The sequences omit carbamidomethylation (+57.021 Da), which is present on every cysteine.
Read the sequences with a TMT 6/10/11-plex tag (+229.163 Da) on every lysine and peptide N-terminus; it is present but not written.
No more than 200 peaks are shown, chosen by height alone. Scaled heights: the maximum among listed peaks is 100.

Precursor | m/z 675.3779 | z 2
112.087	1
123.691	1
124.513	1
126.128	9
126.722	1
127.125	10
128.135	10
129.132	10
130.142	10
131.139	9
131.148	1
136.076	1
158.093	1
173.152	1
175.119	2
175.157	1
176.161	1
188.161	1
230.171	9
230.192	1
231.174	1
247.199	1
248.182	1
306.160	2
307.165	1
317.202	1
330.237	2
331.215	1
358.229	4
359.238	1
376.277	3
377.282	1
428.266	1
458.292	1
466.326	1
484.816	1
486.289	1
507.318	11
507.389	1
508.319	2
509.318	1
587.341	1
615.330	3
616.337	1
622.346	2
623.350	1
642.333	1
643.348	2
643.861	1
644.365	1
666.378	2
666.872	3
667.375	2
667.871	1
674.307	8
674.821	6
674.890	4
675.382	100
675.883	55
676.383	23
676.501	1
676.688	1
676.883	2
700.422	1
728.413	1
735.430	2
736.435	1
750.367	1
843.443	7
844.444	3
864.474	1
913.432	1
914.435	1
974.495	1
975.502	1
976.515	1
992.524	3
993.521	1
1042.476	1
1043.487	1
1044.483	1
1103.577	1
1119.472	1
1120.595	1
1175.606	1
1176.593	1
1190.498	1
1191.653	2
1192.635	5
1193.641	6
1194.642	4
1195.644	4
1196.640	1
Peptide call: QQEIDMK, 99%
Mods: only the fixed ones
Chemical formula: C52[13C]8H102N12[15N]2O18S
Theoretical neutral mass: 1348.7426 Da
Error: -1.0 ppm
Matched intensity: 81%
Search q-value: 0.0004
Taxon: Mus musculus
Order not shown by the fragments: none
Annotation: y_1 (376.277) | y_2 (507.318) | y_3 (622.346) | y_4 (735.430) | y_5 (864.474) | y_6 (992.524) | b_1 (358.229) | b_2 (486.289) | b_3 (615.330) | b_4 (728.413) | b_5 (843.443) | y_6-NH3 (975.502) | a_1 (330.237) | a_2 (458.292) | a_3 (587.341) | a_4 (700.422) | precursor-H2O 2+ (666.378) | precursor-NH3 2+ (666.872) | precursor 2+ (675.382) | tag ion (230.171) | tag reporter (126.128) | tag reporter (127.125) | tag reporter (128.135) | tag reporter (129.132) | tag reporter (130.142) | tag reporter (131.139) | tag reporter (131.148) | tag ion M+1 (231.174) | y_1 M+1 (377.282) | y_2 M+1 (508.319) | b_3 M+1 (616.337) | y_3 M+1 (623.350) | precursor-NH3 2+ M+1 (667.375) | precursor-NH3 2+ M+2 (667.871) | precursor 2+ M+1 (675.883) | precursor 2+ M+2 (676.383) | precursor 2+ M+3 (676.883) | y_4 M+1 (736.435) | b_5 M+1 (844.444) | y_6 M+1 (993.521)

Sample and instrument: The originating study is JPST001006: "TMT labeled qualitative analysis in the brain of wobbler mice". Organism: Mus musculus. Experimental condition: material: brain; tmt mix: wobbler and wild type; fraction: 5. Enzyme used for proteolysis: trypsin. Source instrument: Q Exactive.